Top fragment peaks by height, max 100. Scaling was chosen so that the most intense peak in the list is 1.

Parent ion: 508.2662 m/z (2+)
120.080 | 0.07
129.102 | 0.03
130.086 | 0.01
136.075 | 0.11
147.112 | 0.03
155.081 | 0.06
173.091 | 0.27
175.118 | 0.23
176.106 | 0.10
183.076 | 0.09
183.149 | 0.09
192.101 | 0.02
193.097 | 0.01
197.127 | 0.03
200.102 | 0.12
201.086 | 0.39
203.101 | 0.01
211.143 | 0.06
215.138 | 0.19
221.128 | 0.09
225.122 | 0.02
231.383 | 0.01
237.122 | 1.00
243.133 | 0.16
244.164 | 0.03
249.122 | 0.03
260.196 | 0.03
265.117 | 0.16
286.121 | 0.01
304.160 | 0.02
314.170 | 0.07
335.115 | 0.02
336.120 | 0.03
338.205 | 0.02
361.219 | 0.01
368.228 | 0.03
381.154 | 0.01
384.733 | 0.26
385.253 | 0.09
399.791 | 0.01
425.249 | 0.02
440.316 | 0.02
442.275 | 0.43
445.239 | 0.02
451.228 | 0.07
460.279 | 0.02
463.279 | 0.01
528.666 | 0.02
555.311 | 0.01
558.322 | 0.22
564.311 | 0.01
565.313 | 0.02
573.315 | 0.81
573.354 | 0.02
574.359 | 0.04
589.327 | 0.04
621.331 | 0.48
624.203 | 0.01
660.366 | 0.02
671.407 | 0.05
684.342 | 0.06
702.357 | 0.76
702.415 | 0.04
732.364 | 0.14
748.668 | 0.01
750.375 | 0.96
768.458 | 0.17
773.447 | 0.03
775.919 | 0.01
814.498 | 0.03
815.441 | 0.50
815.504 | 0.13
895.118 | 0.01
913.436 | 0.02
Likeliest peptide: AEIEMGPLR
Certainty: 99%
Modified residues: none
Elemental formula: C43H74N12O14S
Theoretical neutral mass: 1014.5168 Da
Backbone bonds with an ion: 6 of 8
Measured neutral mass: 1014.518 Da
Interpreted peaks: 155.08 is internal-GP, 173.09 is a2, 175.12 is y1, 183.08 is b2-H2O, 183.15 is internal-PL-CO, 201.09 is b2, 211.14 is internal-PL, 215.14 is internal-EI-CO, 225.12 is internal-EI-H2O, 243.13 is internal-EI, 286.12 is internal-MGP, 314.17 is b3, 368.23 is y3-NH3, 385.25 is y3, 425.25 is y4-NH3, 442.28 is y4, 573.32 is y5, 684.34 is y6-H2O, 702.36 is y6, 815.44 is y7

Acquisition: Taxon: Arabidopsis thaliana. Sample conditions: strain: Col-0; extract: anti-YFP co-immunoprecipitate. The digest was prepared with trypsin. The experiment used Q Exactive as its mass spectrometer. Multiply charged fragments may be listed at their singly charged m/z, since the data were charge-deconvoluted.